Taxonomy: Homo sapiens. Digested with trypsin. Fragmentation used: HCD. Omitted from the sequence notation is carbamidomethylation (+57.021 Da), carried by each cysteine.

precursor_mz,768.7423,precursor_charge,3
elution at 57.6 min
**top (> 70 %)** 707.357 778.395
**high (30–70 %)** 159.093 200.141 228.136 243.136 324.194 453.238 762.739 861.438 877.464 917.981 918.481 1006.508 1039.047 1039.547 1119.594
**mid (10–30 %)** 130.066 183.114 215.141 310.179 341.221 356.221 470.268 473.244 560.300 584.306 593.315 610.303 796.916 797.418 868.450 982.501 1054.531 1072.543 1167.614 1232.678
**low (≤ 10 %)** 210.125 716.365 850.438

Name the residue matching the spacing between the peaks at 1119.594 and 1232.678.
The spacing comes out at 113.084. That corresponds to leucine or isoleucine (L/I), residue mass 113.084.

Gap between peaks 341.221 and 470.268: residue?
Difference 129.047, in line with glutamate (E) (residue mass 129.043).

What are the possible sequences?
QVLEIESSWLLEVAPHYYK
Posterior probability: 0.99

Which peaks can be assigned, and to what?
707.357: y5
778.395: y6
1006.508: y8
200.141: a2
243.136: int LE
762.739: p-H2O+++
1119.594: y9
1039.547: y17++ iso1
918.481: y15++ iso1
877.464: y7
228.136: b2
917.981: y15++
324.194: b3-NH3
861.438: y14++
453.238: b4-NH3
1039.047: y17++
159.093: immonium W
982.501: y16++
1054.531: b9-H2O
797.418: y13++ iso1
1167.614: b10-H2O
1232.678: y10
310.179: y2
796.916: y13++
473.244: y3
868.450: b8-H2O
341.221: b3
560.300: y9++
215.141: int LE-CO
356.221: int LEI
610.303: y4
470.268: b4
1072.543: b9
210.125: b2-H2O

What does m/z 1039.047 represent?
The peak at m/z 1039.047 is y17++: the last 17 residues (LEIESSWLLEVAPHYYK), charge 2+.

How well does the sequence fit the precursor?
Theoretical m/z 768.7352; mass error +9.2 ppm.

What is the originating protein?
Pre-mRNA-splicing factor ATP-dependent RNA helicase DHX16 (DHX16, O60231), residues 999 to 1017.